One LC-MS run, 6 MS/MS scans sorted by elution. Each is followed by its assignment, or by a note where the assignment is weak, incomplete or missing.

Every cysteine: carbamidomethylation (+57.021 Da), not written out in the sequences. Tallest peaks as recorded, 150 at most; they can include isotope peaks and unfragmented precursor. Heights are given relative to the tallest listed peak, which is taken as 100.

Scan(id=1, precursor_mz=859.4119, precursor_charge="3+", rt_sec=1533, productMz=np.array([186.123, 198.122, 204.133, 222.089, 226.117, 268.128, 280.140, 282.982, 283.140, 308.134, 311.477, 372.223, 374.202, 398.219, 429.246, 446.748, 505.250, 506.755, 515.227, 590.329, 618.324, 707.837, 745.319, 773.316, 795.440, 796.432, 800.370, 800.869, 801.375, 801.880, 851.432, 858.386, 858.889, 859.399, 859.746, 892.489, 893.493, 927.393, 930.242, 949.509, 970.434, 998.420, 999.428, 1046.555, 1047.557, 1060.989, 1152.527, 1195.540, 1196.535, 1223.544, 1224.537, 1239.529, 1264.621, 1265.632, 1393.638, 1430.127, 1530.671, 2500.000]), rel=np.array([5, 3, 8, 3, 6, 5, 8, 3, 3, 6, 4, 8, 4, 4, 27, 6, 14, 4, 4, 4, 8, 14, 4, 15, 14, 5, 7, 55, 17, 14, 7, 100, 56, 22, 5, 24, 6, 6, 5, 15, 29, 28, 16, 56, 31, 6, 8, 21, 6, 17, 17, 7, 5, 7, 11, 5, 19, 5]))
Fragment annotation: 186.123 y2-18, 204.133 y2, 226.117 internal PGA, 268.128 internal GPP[+15.9949], 283.140 internal GAPG, 308.134 internal P[+15.9949]GH, 372.223 y4, 398.219 y9(2+), 429.246 y5, 446.748 y10(2+), 515.227 b5, 745.319 a8, 773.316 b8, 795.440 y9, 892.489 y10, 893.493 y10 isotope, 927.393 b10, 949.509 y11, 970.434 a11, 998.420 b11, 999.428 b11 isotope, 1046.555 y12, 1047.557 y12 isotope, 1195.540 a14, 1196.535 a14 isotope, 1223.544 b14, 1224.537 b14 isotope, 1530.671 b17
Sequences that fit: {"GDRGENGSPGAPGAP[+15.9949]GHPGPP[+15.9949]GPVGPAGK": 0.20, "GDRGENGSPGAP[+15.9949]GAPGHPGPP[+15.9949]GPVGPAGK": 0.15, "another sequence or form": 0.65}

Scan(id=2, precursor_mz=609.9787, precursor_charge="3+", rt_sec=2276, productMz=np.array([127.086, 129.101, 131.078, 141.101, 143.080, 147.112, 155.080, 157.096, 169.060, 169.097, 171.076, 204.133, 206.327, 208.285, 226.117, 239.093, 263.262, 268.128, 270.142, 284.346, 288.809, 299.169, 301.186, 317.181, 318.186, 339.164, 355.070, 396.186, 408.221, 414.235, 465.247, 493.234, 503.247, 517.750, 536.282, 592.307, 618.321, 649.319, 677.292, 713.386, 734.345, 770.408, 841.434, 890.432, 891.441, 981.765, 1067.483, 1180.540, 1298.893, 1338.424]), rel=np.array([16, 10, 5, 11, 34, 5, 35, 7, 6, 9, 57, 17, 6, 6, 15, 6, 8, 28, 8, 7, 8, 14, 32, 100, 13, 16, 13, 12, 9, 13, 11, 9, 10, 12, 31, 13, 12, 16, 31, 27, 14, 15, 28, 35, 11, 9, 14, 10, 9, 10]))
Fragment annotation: 129.101 a2, 147.112 y1, 157.096 b2, 204.133 y2, 226.117 internal GPA, 268.128 internal GPP[+15.9949], 299.169 y3-18, 317.181 y3, 318.186 y3 isotope, 339.164 internal P[+15.9949]GPA, 396.186 internal P[+15.9949]GPAG, 503.247 y5, 592.307 b7, 649.319 b8, 713.386 y7, 770.408 y8, 841.434 y9, 890.432 b11, 891.441 b11 isotope
Sequences that fit: {"VGPP[+15.9949]GPAGAP[+15.9949]GPAGPLGEP[+15.9949]GK": 0.40, "VGPPGP[+15.9949]AGAP[+15.9949]GPAGPLGEP[+15.9949]GK": 0.20, "VGP[+15.9949]PGPAGAP[+15.9949]GPAGPLGEP[+15.9949]GK": 0.10, "another sequence or form": 0.30}

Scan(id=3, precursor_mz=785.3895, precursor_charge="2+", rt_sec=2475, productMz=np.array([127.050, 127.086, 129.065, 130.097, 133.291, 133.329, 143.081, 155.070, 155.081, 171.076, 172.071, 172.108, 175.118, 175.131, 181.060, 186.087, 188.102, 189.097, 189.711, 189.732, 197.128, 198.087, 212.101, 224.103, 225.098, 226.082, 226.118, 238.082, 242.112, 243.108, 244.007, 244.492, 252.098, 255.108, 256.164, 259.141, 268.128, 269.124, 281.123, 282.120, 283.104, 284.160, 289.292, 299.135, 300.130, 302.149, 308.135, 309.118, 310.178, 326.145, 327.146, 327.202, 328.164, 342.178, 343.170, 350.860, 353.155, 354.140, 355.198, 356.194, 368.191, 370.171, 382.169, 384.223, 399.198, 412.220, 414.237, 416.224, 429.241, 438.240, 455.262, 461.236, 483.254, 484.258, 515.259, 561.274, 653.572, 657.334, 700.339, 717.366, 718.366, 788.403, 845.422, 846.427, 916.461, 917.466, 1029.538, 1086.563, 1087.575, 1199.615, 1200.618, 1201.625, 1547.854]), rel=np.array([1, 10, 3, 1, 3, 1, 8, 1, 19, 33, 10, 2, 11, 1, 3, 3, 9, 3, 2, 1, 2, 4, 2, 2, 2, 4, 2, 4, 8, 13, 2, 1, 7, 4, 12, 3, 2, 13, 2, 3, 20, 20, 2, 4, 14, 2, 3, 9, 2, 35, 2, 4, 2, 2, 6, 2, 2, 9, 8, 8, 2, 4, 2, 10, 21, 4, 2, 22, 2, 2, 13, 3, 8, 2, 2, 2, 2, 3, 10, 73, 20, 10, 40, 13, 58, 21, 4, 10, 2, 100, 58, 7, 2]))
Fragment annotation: 127.086 internal PG-28, 129.065 b2, 143.081 internal P[+15.9949]G-28, 155.081 internal PG, 171.076 internal P[+15.9949]G, 172.071 internal NG, 175.118 y1, 186.087 internal AN, 225.098 b3-18, 226.082 b3-17, 226.118 internal GAP, 242.112 internal GAP[+15.9949], 243.108 b3, 282.120 b4-18, 283.104 b4-17, 284.160 internal P[+15.9949]GI, 299.135 internal GAP[+15.9949]G, 300.130 b4, 302.149 internal PGF, 353.155 b5-18, 354.140 b5-17, 355.198 internal AP[+15.9949]GI, 399.198 y4-17, 412.220 internal P[+15.9949]GIAG, 416.224 y4, 483.254 internal P[+15.9949]GIAGA, 484.258 internal P[+15.9949]GIAGA isotope, 700.339 y7-17, 717.366 y7, 718.366 y7 isotope, 788.403 y8, 845.422 y9, 846.427 y9 isotope, 916.461 y10, 917.466 y10 isotope, 1029.538 y11, 1086.563 y12, 1087.575 y12 isotope, 1199.615 y13, 1200.618 y13 isotope, 1201.625 y13 2nd isotope
Sequences that fit: {"GANGAP[+15.9949]GIAGAPGFP[+15.9949]GAR": 0.75, "another sequence or form": 0.25}

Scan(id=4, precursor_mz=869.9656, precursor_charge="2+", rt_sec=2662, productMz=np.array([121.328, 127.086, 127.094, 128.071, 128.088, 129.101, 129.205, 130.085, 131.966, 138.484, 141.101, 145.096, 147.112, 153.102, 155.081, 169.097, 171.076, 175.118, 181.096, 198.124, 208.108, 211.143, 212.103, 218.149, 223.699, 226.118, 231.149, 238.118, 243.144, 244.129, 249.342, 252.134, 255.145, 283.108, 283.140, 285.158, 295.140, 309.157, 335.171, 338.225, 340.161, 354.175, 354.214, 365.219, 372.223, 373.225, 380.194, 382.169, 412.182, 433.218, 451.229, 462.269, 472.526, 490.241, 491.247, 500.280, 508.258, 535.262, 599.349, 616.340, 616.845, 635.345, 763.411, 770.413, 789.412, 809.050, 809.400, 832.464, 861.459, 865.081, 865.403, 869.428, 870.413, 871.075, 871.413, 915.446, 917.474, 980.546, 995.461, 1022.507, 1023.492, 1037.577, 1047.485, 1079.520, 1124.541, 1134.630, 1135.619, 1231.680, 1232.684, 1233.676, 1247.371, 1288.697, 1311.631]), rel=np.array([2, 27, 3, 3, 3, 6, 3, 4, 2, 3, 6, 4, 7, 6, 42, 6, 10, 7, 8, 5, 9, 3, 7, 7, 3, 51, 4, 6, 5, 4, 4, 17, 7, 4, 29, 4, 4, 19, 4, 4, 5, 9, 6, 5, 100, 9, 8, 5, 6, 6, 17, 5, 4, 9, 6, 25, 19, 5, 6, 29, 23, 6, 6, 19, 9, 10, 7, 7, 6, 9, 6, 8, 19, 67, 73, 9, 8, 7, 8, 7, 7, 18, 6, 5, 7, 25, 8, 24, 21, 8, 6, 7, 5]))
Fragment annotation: 127.086 a2, 128.088 a2 isotope, 129.101 y1-18, 130.085 y1-17, 141.101 internal PA-28, 147.112 y1, 155.081 b2, 169.097 internal PA, 198.124 a3, 208.108 b3-18, 211.143 internal PI, 218.149 y2, 226.118 b3, 252.134 internal GPP, 255.145 a4, 283.140 b4, 285.158 internal IGN, 309.157 internal GPPG, 354.214 y4-18, 365.219 internal PGPI, 372.223 y4, 373.225 y4 isotope, 380.194 b5, 433.218 b6-18, 451.229 b6, 462.269 internal PPGPI, 490.241 b7-18, 491.247 b7-18 isotope, 500.280 y6, 508.258 b7, 599.349 y7, 616.340 y14(2+), 616.845 y14(2+) isotope, 770.413 y9, 861.459 precursor-17(2+), 980.546 y11, 1037.577 y12, 1134.630 y13, 1231.680 y14, 1232.684 y14 isotope, 1288.697 y15
Sequences that fit: {"GPAGPAGPPGPIGNVGAPGAK": 0.99}
PTMs: none; From protein: Collagen alpha-1(I) chain (COL1A1, P02452)

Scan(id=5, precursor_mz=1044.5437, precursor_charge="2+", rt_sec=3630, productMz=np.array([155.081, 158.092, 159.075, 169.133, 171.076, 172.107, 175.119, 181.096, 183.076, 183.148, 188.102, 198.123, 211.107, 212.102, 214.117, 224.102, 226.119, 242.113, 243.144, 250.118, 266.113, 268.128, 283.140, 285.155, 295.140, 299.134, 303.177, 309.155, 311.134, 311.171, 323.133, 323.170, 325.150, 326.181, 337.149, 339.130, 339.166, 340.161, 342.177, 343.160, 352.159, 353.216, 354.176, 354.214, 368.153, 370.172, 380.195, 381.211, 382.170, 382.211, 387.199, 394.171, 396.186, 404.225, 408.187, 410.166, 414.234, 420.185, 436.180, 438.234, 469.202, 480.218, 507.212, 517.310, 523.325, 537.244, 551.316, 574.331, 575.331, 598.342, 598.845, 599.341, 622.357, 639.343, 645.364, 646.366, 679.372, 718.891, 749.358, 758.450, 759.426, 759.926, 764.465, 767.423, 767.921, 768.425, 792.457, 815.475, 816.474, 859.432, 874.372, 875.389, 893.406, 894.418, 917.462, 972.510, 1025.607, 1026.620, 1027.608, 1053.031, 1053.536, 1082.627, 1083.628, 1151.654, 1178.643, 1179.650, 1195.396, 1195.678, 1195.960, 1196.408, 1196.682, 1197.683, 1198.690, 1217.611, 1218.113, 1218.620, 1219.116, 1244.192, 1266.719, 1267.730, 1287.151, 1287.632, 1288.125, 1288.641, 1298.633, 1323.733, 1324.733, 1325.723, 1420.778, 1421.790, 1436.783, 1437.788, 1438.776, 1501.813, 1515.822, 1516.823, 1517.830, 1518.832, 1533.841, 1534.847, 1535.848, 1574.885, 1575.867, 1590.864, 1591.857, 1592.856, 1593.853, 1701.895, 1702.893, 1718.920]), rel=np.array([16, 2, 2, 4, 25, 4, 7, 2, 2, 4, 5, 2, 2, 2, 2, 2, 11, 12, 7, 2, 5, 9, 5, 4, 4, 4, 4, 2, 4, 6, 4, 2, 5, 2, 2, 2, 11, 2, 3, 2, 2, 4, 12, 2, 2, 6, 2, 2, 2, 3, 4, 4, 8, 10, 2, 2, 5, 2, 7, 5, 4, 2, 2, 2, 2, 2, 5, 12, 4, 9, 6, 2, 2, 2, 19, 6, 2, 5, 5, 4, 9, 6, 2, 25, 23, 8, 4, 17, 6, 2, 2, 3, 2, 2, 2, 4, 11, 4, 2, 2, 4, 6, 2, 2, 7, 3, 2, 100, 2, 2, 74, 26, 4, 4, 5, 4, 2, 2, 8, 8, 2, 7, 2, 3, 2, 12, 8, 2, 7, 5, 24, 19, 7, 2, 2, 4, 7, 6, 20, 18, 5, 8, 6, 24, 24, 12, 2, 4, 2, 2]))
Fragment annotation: 155.081 internal PG, 158.092 y1-17, 159.075 internal TG, 171.076 internal P[+15.9949]G, 175.119 y1, 211.107 internal PP[+15.9949], 214.117 a3, 224.102 b3-18, 226.119 internal PGA, 242.113 b3, 268.128 internal GPP[+15.9949], 283.140 internal QGP, 299.134 b4, 303.177 y3, 325.150 internal GPP[+15.9949]G, 339.166 internal PP[+15.9949]GA, 342.177 a5, 352.159 b5-18, 354.176 internal PGAQ, 370.172 b5, 381.211 internal P[+15.9949]GPL, 387.199 y4-17, 396.186 internal QGPP[+15.9949], 404.225 y4, 438.234 internal P[+15.9949]GPLG, 480.218 b6-18, 517.310 y5, 537.244 b7-18, 551.316 internal P[+15.9949]GPLGI, 574.331 y6, 575.331 y6 isotope, 598.342 y13(2+), 598.845 y13(2+) isotope, 599.341 y13(2+) 2nd isotope, 645.364 y7, 646.366 y7 isotope, 718.891 y16(2+), 758.450 y8, 767.423 y17(2+), 767.921 y17(2+) isotope, 768.425 y17(2+) 2nd isotope, 815.475 y9, 816.474 y9 isotope, 875.389 b11-18, 893.406 b11, 972.510 y22(2+), 1025.607 y11, 1082.627 y12, 1083.628 y12 isotope, 1178.643 y13-17, 1179.650 y13-17 isotope, 1195.678 y13, 1196.682 y13 isotope, 1197.683 y13 2nd isotope, 1198.690 y13 3rd isotope, 1266.719 y14, 1267.730 y14 isotope, 1323.733 y15, 1324.733 y15 isotope, 1436.783 y16, 1437.788 y16 isotope, 1515.822 y17-18, 1516.823 y17-17, 1517.830 y17-17 isotope, 1518.832 y17-17 2nd isotope, 1533.841 y17, 1534.847 y17 isotope, 1535.848 y17 2nd isotope, 1590.864 y18, 1591.857 y18 isotope, 1592.856 y18 2nd isotope, 1593.853 y18 3rd isotope, 1701.895 y19-17, 1702.893 y19-17 isotope, 1718.920 y19
Sequences that fit: {"GSPGAQGPP[+15.9949]GAP[+15.9949]GPLGIAGITGAR": 0.75, "another sequence or form": 0.25}

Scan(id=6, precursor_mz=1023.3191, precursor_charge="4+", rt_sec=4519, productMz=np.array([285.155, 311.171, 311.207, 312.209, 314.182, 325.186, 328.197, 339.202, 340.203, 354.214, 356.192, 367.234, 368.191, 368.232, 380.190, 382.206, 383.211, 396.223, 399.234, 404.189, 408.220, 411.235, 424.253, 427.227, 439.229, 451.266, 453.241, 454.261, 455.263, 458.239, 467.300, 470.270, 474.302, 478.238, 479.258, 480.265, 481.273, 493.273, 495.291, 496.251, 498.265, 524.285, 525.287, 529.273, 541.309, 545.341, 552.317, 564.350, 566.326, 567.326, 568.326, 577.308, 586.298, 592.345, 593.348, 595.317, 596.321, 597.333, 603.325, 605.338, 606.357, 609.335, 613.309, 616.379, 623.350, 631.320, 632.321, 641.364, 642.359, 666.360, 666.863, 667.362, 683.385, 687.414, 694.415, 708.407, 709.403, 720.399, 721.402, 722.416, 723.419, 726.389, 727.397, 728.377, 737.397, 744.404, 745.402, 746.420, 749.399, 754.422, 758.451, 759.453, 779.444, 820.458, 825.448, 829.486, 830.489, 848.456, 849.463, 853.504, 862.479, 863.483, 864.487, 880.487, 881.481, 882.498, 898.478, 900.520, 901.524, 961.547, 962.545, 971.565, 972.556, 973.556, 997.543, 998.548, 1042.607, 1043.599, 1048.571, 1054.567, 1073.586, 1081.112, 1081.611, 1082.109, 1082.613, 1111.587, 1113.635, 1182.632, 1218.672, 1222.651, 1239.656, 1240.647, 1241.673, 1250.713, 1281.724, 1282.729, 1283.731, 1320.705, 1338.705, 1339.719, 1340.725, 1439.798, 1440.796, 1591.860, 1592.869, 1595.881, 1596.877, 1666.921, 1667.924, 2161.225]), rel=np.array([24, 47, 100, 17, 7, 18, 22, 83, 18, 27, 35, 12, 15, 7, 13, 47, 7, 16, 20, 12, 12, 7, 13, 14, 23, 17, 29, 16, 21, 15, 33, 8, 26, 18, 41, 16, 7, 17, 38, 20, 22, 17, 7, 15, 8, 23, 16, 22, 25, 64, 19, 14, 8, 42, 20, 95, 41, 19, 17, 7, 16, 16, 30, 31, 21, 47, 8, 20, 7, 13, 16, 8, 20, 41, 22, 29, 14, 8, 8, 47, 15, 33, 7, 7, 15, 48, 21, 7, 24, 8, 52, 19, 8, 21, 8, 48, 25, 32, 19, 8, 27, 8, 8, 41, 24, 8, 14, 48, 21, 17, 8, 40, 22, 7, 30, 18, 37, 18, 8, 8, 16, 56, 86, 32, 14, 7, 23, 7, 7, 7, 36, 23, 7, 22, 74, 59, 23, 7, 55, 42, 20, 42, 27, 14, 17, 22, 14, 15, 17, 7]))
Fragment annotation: no assignments
Sequences that fit: no reliable match

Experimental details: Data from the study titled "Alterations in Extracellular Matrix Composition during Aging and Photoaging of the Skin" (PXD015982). This sample is of Homo sapiens origin. The study examines how intrinsic aging and photoaging change the proteomic composition of the human dermal extracellular matrix. Skin from six donors in two groups (likely young and aged) was sampled at the hip, the inner arm (sun-protected) and the forearm (sun-exposed). Each sample was split into sequential cellular, soluble ECM and insoluble ECM fractions, which were analysed separately. Digestion protease: trypsin. Run on LTQ Orbitrap Velos, fragmented with HCD.